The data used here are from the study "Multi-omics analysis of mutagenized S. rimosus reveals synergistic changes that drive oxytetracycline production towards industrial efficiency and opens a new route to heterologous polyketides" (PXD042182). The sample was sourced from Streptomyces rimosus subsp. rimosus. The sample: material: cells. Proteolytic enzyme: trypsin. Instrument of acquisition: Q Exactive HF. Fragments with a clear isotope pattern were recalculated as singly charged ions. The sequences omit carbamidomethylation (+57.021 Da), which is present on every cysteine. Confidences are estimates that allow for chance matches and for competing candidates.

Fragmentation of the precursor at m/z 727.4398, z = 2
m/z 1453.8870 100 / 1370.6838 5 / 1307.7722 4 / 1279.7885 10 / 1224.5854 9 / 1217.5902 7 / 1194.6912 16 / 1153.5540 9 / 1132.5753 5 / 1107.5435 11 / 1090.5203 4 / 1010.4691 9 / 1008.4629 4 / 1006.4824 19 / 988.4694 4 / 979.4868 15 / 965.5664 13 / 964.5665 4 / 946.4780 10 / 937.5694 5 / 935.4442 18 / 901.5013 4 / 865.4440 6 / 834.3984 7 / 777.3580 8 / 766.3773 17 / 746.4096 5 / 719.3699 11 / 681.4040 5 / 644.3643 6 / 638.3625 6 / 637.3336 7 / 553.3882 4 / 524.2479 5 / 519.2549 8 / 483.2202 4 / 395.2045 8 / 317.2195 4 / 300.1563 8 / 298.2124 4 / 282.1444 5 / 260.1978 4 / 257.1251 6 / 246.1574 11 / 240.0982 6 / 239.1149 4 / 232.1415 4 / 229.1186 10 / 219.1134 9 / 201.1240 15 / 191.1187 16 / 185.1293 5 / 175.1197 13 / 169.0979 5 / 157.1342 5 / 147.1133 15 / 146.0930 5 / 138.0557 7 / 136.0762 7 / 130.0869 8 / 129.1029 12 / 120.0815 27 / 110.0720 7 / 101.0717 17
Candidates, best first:
#1 ALLVRPGTELSGIK - 85%
Modifications: none
Bond coverage: 6 of 13
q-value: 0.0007
Source protein: Prephenate dehydratase (pheA, A0ABY3Z366)
Residues: 90-103
Protein's organism: Streptomyces rimosus
Measured neutral mass: 1452.865 Da
Residues whose order the peaks leave open: A1-L2, V4-R5, P6-S11
Peak annotations:
- prec, 1453.89
- b12, 1194.69
- y1, 147.11
- y1-18, 129.10
- y1-17, 130.09
- b2, 185.13
- a2, 157.13
- b13, 1307.77
- y9, 901.50
- b3, 298.21
- y3, 317.22
- b5, 553.39
- y2, 260.20